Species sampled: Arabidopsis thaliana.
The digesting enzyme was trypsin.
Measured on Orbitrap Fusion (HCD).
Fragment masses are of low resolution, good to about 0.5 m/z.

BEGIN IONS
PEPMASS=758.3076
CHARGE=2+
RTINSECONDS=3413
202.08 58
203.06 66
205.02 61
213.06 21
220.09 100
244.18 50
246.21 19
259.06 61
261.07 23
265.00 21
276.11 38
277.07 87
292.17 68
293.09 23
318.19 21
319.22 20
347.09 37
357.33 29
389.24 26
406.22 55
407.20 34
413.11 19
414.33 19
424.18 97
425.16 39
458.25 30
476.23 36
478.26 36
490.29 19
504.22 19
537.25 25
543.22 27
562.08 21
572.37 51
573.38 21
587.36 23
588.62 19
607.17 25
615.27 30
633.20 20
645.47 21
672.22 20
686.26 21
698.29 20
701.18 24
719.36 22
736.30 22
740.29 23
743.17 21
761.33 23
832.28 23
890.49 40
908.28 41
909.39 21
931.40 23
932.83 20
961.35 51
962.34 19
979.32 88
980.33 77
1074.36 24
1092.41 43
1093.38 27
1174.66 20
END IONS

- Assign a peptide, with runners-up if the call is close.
  AM(+15.99)GAMEEGDAIFGSN [0.98]

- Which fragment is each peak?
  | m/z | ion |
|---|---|
| 220.09 | y2 |
| 276.11 | b3 |
| 277.07 | y3 |
| 347.09 | b4 |
| 424.18 | y4 |
| 425.16 | y4 isotope |
| 478.26 | b5 |
| 537.25 | y5 |
| 607.17 | b6 |
| 736.30 | b7 |
| 908.28 | b9 |
| 909.39 | y9 |
| 961.35 | b10-18 |
| 962.34 | b10-18 isotope |
| 979.32 | b10 |
| 1074.36 | b11-18 |
| 1092.41 | b11 |
| 1093.38 | b11 isotope |

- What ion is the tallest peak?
  That's y2 at m/z 220.09, in other words the last 2 residues (SN), charge 1+.